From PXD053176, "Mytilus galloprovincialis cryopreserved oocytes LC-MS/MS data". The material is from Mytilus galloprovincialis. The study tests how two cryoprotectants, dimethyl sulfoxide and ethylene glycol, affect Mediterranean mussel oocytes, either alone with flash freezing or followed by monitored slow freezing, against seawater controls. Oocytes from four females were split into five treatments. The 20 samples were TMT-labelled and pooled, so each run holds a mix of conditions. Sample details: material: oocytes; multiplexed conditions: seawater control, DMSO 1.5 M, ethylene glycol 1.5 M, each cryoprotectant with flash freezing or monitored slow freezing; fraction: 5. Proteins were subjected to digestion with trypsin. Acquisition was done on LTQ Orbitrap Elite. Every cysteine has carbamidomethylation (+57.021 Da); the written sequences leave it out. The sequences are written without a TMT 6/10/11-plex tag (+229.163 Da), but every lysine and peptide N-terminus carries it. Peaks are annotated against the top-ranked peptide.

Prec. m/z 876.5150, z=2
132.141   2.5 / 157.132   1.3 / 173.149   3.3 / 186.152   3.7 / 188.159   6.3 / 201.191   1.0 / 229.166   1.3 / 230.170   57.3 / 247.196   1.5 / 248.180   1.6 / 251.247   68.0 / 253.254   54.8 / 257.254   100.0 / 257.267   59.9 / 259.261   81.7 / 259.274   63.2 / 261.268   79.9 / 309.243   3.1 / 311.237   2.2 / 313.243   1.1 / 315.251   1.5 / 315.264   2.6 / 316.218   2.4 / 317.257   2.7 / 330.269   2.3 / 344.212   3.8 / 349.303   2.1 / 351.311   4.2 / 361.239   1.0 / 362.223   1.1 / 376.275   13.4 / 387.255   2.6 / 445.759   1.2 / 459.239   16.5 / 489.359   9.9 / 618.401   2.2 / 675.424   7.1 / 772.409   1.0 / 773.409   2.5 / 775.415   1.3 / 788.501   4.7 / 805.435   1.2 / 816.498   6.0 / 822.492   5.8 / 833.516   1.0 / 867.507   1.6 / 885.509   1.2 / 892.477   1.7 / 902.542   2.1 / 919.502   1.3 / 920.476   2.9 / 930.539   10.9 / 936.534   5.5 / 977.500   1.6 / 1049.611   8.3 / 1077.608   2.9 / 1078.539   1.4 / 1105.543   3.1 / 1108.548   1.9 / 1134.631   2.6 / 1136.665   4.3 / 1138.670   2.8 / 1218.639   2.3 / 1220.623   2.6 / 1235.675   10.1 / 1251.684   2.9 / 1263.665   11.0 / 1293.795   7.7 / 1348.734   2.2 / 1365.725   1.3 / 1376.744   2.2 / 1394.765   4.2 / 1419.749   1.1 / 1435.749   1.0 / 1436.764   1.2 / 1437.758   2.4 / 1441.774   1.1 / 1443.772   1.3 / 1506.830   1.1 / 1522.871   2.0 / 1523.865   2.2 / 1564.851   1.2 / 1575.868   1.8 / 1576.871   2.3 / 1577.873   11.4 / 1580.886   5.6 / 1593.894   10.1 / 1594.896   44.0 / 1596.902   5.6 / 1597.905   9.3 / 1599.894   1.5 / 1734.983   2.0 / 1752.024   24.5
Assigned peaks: cleaved tag at 230.170, a1 at 316.218, b1 at 344.212, y1 at 376.275, b2 at 459.239, y2 at 489.359, y3 at 618.401, y4 at 675.424, a3 at 788.501, b3 at 816.498, y5 at 822.492, prec-H2O++ at 867.507, a4 at 902.542, y6-NH3 at 919.502, b4 at 930.539, y6 at 936.534, a5 at 1049.611, b5 at 1077.608, b6 at 1134.631, a7 at 1235.675, b7 at 1263.665, y7 at 1293.795, b8 at 1376.744, prec at 1752.024
Rank 1: NDKNFGELK
Match confidence: fairly high, 90%
Formula: C70[13C]12H133N16[15N]3O22; Observed mass: 1751.015 Da; Stretches of unproven order: none